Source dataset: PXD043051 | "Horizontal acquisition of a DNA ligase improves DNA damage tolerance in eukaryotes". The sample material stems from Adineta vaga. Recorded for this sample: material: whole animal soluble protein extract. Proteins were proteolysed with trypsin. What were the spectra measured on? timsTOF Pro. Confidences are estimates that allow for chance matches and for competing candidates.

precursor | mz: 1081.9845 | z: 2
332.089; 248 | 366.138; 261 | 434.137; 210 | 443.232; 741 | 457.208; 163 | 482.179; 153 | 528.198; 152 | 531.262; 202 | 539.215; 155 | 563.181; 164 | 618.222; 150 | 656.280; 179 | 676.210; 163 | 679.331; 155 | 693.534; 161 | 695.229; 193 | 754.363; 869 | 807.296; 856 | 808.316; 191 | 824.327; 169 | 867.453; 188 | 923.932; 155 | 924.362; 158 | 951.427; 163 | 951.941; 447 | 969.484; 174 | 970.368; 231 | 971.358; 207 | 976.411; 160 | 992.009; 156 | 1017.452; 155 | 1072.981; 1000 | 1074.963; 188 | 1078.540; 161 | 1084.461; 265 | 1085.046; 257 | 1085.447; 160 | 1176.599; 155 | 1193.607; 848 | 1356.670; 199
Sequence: EMGSC(cam)EIYPQTLSHSPNGR (strong)
Molecular formula: C89H139N27O32S2
Monoisotopic mass: 2161.9521 Da
Error: +1.1 ppm
Explained intensity: 57%
Backbone bonds with an ion: 7 of 18
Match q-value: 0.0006
Order not shown by the fragments: G3-I7, P9-T11, S13-S15, P16-R19
Peaks accounted for: 434.14 -> int(GSC(cam)E), 443.23 -> y(4), 676.21 -> b(6)-H2O, 754.36 -> y(7), 807.30 -> b(7), 867.45 -> y(8), 951.94 -> y(17) 2+, 970.37 -> b(8), 1017.45 -> y(18) 2+, 1072.98 -> prec-H2O 2+, 1078.54 -> y(10)-H2O, 1176.60 -> y(11)-NH3, 1193.61 -> y(11), 1356.67 -> y(12)